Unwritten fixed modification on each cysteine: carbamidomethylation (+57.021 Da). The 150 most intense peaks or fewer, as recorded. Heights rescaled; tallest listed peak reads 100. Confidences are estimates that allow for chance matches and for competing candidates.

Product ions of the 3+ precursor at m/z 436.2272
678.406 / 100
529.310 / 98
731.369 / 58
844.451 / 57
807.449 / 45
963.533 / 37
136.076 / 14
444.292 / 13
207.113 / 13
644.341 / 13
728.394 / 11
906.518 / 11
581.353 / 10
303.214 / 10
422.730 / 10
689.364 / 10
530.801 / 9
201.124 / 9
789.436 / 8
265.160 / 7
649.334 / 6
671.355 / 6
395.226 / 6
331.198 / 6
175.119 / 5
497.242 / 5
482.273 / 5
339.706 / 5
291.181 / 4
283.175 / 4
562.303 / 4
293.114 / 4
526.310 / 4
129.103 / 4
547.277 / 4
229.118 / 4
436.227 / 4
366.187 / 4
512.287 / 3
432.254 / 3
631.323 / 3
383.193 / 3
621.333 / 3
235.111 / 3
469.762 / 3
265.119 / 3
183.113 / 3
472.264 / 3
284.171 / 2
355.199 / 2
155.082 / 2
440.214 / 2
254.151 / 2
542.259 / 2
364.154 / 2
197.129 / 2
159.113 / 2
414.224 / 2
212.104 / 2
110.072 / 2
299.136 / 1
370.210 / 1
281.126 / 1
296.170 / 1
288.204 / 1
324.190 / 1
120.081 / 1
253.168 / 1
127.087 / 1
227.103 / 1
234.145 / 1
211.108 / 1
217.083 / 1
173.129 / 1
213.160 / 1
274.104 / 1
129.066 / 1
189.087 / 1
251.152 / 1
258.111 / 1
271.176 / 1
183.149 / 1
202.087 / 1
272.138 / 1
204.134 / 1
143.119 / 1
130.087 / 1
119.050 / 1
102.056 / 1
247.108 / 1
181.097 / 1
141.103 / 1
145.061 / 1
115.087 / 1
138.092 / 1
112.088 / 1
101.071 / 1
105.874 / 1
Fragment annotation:
y(1) 175.119
y(2) 303.214
y(3) 432.254
y(4) 529.310
y(4)++ 265.160
y(5) 644.341
y(6) 731.369
y(6)++ 366.187
y(7) 844.451
y(7)++ 422.730
y(8)++ 472.264
b(2) 235.111
b(3) 364.154
y(4)-NH3 512.287
a(2) 207.113
p+++ 436.227
internal-LS-CO 173.129
internal-LS-H2O 183.113
internal-LS 201.124
internal-EV-H2O 211.108
internal-VL 213.160
internal-PE 227.103
internal-EV 229.118
internal-YE-CO 265.119
internal-YE 293.114
internal-PEK 355.199
imm(E) 102.056
imm(R-NH3) 112.088
imm(Y) 136.076
Proposed sequence: AYEVLSDPEKR
Chance of being right: 0.99
Elemental formula: C57H91N15O20; Calculated monoisotopic mass: 1305.6565 Da; Mass error: +2.5 ppm; Backbone bonds with an ion: 9 of 10; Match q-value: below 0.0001; Neutral mass: 1305.660 Da; Order not fixed by the main ion series: A1-Y2
Probable second peptide in the scan: VSGPGVEPHGVLR, charge 3, m/z 435.24; its peaks: y(2) 288.204, y(4) 444.292, y(5) 581.353, y(6) 678.406, y(7) 807.449, y(8) 906.518, y(9) 963.533

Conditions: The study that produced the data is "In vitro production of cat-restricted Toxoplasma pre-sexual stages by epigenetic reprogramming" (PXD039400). Species in the dataset: Homo sapiens and Toxoplasma gondii RH. Experimental condition: strain: RH AP2XII-1 mAID / AP2XI-2 mAID; material: infected human foreskin fibroblast cells; genotype: AP2XII-1 and AP2XI-2 conditional double knockdown (auxin-inducible degron); treatment: indole-3-acetic acid (AP2 depletion); time: 48 h; medium: DMEM with 10% fetal bovine serum. The sample was digested using trypsin. Mass spectrometer: Q Exactive HF.